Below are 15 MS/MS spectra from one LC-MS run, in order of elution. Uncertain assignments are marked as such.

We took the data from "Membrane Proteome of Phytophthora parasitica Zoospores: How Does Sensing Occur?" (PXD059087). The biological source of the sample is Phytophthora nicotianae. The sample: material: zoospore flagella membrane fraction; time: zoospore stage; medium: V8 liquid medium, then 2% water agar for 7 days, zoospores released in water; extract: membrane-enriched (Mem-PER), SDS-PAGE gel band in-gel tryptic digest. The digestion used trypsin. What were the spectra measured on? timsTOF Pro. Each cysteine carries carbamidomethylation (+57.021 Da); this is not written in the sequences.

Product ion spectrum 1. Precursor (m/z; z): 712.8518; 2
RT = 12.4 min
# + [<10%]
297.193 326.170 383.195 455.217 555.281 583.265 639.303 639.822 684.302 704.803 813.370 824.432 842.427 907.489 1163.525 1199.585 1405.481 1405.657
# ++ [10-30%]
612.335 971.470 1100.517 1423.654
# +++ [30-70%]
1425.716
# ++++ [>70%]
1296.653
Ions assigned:
mz,ion
612.335,y6
842.427,y8 +ET
971.470,y9 +E
1100.517,y10 +E
1199.585,y11 +V
1296.653,y12 +P
583.265,b6
813.370,b8 +ET
297.193,y3-H2O
639.822,y12-H2O^2
1163.525,b12-H2O
555.281,a6
326.170,internal-PVE
455.217,internal-PVEE
Peptide: GAPVEEETPAEAPK
Assignment confidence: 90%

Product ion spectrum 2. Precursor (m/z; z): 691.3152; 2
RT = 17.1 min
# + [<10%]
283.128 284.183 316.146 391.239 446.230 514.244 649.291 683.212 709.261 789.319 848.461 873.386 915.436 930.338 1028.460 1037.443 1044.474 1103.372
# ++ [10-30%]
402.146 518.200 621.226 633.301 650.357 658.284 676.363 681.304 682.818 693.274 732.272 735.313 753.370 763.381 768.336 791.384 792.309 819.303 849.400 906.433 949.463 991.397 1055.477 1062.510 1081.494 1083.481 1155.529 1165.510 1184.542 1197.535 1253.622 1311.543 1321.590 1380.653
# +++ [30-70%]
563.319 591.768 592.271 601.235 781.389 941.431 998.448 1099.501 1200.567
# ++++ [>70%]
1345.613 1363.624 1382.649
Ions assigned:
mz,ion
283.128,y2 +TY
601.235,y5 +CGT
732.272,y6 +M
819.303,y7 +S
991.397,y9 +TA
391.239,b3 +KYV
563.319,b5 +TA
650.357,b6 +S
781.389,b7 +M
941.431,b8 +C
998.448,b9 +G
1099.501,b10 +T
1200.567,b11 +T
763.381,b7-H2O
1081.494,b10-H2O
591.768,b11-H2O^2
592.271,b11-NH3^2
Peptide: KYVTASMCGTTY
Assignment confidence: 99%

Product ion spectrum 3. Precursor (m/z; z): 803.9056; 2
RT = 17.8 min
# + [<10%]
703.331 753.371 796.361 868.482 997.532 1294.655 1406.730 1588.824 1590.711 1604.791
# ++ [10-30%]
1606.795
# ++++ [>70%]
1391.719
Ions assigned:
mz,ion
868.482,y8
997.532,y9 +E
1294.655,y12 +PEA
1391.719,y13 +P
753.371,y14^2 +N
1606.795,p
Peptide: TNPPEAEPVAVEEPK
Assignment confidence: 90%

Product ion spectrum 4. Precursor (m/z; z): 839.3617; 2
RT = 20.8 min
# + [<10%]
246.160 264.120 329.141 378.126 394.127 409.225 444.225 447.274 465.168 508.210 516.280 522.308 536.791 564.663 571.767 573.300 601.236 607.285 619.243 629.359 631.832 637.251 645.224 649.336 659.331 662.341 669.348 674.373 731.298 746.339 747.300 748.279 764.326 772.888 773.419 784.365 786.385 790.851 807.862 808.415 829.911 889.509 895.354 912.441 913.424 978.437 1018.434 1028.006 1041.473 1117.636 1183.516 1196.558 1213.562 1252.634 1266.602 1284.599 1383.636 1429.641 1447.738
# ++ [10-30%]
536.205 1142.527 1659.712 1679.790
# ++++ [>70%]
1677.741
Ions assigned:
mz,ion
246.160,y2 +AR
409.225,y3 +Y
522.308,y4 +L
669.348,y5 +M[Oxidation]
784.365,y6 +D
913.424,y7 +Q[Deamidated]
1041.473,y8 +Q
1142.527,y9 +T
571.767,y9^2
1213.562,y10 +A
607.285,y10^2
1284.599,y11 +A
394.127,b3 +DDY
465.168,b4 +A
536.205,b5 +A
637.251,b6 +T
1196.558,y10-NH3
1266.602,y11-H2O
1429.641,y12-H2O
619.243,b6-H2O
747.300,b7-H2O
748.279,b7-NH3
508.210,a5
Peptide: DDYAATQQ[Deamidated]DM[Oxidation]LYAR
Assignment confidence: 90%
Runners-up: DDYAATQ[Deamidated]QDM[Oxidation]LYAR (5%)
Positional isomers that this scan does not fully resolve.

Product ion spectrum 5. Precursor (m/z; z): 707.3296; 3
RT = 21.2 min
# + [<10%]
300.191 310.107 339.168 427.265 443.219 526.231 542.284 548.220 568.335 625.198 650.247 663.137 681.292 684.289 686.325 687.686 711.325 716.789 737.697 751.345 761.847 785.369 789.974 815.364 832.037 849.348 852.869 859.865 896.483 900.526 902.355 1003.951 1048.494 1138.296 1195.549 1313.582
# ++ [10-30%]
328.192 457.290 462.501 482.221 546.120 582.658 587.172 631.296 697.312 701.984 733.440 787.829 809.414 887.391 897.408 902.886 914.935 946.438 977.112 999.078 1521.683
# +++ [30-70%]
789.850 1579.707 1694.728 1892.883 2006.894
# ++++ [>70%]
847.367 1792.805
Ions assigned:
mz,ion
457.290,y4
1195.549,y10
1521.683,y13 +PND
789.850,y14^2 +G
847.367,y15^2 +D
1792.805,y16 +V
946.438,y17^2 +V
631.296,y17^3
2006.894,y18 +D
1003.951,y18^2
328.192,b3 +IDV
427.265,b4 +V
542.284,b5 +D
568.335,y5-H2O
1048.494,y9-H2O
815.364,y15-CH4SO^2
300.191,a3
Peptide: IDVVDGPNDEGEM[Oxidation]FERPGK
Assignment confidence: 90%

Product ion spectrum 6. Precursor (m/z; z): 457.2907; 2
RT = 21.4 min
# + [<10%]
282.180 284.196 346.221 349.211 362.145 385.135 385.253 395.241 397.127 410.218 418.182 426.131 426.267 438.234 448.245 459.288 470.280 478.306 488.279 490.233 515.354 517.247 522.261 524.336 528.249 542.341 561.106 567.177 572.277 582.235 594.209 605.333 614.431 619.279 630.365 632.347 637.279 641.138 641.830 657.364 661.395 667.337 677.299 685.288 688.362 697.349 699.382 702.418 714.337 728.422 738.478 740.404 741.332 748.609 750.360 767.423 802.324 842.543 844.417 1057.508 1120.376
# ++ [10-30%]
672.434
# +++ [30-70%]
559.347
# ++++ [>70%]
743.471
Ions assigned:
mz,ion
349.211,y3 +TTK
559.347,y5 +PI
672.434,y6 +L
743.471,y7 +A
842.543,y8 +V
Peptide: AVALPITTK
Assignment confidence: 99%

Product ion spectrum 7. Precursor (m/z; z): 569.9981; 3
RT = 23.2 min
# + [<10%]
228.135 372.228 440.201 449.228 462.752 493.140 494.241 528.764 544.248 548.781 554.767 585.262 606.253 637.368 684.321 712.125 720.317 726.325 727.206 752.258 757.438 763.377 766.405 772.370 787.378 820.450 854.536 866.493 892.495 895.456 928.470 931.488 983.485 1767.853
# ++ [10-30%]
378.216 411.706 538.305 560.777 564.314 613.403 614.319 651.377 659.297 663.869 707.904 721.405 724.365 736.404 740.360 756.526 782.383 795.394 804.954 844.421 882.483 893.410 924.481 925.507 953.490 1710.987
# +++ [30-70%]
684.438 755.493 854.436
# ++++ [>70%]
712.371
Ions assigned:
mz,ion
372.228,y3 +PQK
613.403,y5 +IK
684.438,y6 +A
854.536,y8 +VA
804.954,y16^2
684.321,b7
854.436,b9 +VA
953.490,b10 +V
564.314,p-NH3^3
Peptide: VPVSADDVAVAAIKPQK
Assignment confidence: 70%

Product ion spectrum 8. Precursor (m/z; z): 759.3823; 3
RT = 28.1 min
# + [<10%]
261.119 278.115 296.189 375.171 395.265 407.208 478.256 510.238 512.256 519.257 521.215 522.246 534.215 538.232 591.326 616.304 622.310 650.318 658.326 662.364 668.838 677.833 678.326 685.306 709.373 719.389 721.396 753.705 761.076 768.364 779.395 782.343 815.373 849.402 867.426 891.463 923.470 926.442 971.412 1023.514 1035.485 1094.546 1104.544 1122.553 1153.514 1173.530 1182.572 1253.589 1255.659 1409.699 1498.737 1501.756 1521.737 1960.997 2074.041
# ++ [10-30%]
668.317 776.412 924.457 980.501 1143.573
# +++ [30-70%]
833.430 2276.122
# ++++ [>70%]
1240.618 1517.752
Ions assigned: no ion series assigned
Peptide: unidentified

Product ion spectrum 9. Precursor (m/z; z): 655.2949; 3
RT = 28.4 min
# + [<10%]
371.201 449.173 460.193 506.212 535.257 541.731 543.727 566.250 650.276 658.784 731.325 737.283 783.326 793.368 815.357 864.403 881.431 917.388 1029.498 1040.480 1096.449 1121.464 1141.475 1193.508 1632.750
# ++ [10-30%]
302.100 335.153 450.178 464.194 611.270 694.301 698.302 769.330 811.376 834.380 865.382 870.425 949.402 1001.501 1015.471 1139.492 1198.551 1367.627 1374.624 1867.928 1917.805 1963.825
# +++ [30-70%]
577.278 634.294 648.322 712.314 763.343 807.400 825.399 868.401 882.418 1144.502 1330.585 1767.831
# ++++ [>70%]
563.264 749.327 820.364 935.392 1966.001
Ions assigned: no ion series assigned
Peptide: not identified

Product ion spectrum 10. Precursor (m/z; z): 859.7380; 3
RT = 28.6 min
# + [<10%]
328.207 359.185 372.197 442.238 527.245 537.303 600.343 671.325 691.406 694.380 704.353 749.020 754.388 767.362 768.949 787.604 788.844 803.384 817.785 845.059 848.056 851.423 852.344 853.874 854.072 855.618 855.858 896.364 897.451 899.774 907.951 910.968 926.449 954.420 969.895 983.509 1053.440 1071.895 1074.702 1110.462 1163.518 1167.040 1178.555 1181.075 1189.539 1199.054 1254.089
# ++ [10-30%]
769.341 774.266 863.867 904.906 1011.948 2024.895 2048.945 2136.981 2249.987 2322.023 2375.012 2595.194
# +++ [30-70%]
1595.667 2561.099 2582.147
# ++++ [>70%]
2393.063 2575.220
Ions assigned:
mz,ion
769.341,y13^2
904.906,y16^2 +VDG
954.420,y17^2 +V
1011.948,y18^2 +D
2322.023,y21 +ADI
2393.063,y22 +A
442.238,b5
983.509,b10
788.844,y14-H2O^2
896.364,y16-NH3^2
2375.012,y22-H2O
537.303,b6-H2O
854.072,p-NH3^3
Peptide: AIAADIDVVDGPNDEGEM[Oxidation]FERP[Oxidation]GK
Assignment confidence: 35%

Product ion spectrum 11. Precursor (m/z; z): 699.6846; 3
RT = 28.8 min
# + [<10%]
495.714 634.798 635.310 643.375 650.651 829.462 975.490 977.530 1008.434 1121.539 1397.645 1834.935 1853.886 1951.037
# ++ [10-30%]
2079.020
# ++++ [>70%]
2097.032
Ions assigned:
mz,ion
643.375,y6
829.462,y7 +W
1834.935,y17
975.490,y18^2 +N[Deamidated]
1008.434,b10
634.798,b12^2 +IF
1853.886,b17
495.714,b10-H2O^2
2097.032,p
Peptide: FN[Deamidated]GGGHVNHSIFWTNLAPK
Assignment confidence: 75%
Runners-up: FNGGGHVN[Deamidated]HSIFWTNLAPK (5%)
Positional isomers that this scan does not fully resolve.

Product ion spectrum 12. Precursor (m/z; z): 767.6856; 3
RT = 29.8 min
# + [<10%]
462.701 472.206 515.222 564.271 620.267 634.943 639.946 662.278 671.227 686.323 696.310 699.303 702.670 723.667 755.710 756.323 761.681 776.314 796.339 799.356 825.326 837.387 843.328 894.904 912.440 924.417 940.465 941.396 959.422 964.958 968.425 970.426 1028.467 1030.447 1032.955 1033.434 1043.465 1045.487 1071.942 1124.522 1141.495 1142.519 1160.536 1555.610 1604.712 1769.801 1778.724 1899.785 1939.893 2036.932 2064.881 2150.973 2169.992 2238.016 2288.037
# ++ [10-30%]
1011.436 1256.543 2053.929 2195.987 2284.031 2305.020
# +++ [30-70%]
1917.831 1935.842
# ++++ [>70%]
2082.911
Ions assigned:
mz,ion
1045.487,y9
843.328,b8
515.222,b10^2 +VS
1142.519,b11 +I
1604.712,b15
894.904,b17^2 +PS
1935.842,b18 +M[Oxidation]
968.425,b18^2
2082.911,b19 +F
2195.987,b20 +I
1028.467,y9-NH3
825.326,b8-H2O
462.701,b9-H2O^2
1011.436,b10-H2O
1124.522,b11-H2O
620.267,b12-NH3^2
1917.831,b18-H2O
959.422,b18-H2O^2
2064.881,b19-H2O
1032.955,b19-H2O^2
1033.434,b19-NH3^2
761.681,p-H2O^3
Peptide: EHSGDVMSVSINPHNPSM[Oxidation]FIS
Assignment confidence: 90%

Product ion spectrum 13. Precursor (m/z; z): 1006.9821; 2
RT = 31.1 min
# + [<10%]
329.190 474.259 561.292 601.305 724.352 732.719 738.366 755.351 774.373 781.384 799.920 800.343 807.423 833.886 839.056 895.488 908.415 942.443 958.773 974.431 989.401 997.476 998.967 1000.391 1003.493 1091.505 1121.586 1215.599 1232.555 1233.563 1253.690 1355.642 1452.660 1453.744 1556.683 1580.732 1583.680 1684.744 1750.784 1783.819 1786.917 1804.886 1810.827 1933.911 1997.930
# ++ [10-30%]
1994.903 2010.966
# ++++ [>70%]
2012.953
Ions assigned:
mz,ion
474.259,y4
561.292,y5 +S
724.352,y6 +Y
781.384,y7 +G
1355.642,y11
1556.683,y14 +GSG
1684.744,y15 +Q
1783.819,y16 +V
601.305,b7
1232.555,b12
1452.660,b14 +GY
833.886,y15-H2O^2
2012.953,p
Peptide: SAAVQGSGW[Dioxidation]GWLGYSPETK
Assignment confidence: 45%
Runners-up: SAAVQGSGWGW[Dioxidation]LGYSPETK (45%)
Positional isomers that this scan does not fully resolve.

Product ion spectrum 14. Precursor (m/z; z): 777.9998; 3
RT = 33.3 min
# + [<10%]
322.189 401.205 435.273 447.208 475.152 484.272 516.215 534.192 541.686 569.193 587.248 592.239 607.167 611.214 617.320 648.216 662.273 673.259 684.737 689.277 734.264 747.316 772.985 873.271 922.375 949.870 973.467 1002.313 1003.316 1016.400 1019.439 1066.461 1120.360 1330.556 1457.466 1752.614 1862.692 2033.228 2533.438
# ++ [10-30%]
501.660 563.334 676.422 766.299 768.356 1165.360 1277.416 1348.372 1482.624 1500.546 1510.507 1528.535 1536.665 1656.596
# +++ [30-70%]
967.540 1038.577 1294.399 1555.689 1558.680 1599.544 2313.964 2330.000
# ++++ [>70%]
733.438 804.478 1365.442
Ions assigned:
mz,ion
322.189,y2 +FR
435.273,y3 +L
563.334,y4 +Q
676.422,y5 +L
733.438,y6 +G
804.478,y7 +A
967.540,y8 +Y
484.272,y8^2
1038.577,y9 +A
973.467,y16^2
873.271,b7
1002.313,b8 +E
501.660,b8^2
1165.360,b9 +Y
1294.399,b10 +E
1365.442,b11 +A
1528.535,b12 +Y
1599.544,b13 +A
1656.596,b14 +G
1510.507,b12-H2O
1752.614,b15-NH3
Peptide: DCSEKNDEYEAYAGLQLFR, carrying an aluminium ion in place of three protons (+23.958 Da) at an undetermined site
Assignment confidence: 90%

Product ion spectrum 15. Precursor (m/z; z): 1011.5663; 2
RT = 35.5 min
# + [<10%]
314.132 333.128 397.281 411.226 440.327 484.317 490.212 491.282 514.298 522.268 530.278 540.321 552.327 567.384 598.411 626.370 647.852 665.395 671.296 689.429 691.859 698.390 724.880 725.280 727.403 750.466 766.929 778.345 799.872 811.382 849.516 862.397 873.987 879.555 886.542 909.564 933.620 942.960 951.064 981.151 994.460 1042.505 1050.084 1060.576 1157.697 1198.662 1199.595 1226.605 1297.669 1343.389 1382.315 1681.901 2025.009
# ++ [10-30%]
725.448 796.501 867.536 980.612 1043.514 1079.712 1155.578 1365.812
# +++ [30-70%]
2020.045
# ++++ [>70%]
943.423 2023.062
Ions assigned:
mz,ion
943.423,y8
1042.505,y9 +V
1155.578,y10 +L
1226.605,y11 +A
1297.669,y12 +A
397.281,b4
484.317,b5 +S
725.448,b7 +LQ
796.501,b8 +A
867.536,b9 +A
980.612,b10 +L
849.516,b9-H2O
Peptide: VILASLQAALVPYDANIHN
Assignment confidence: 90%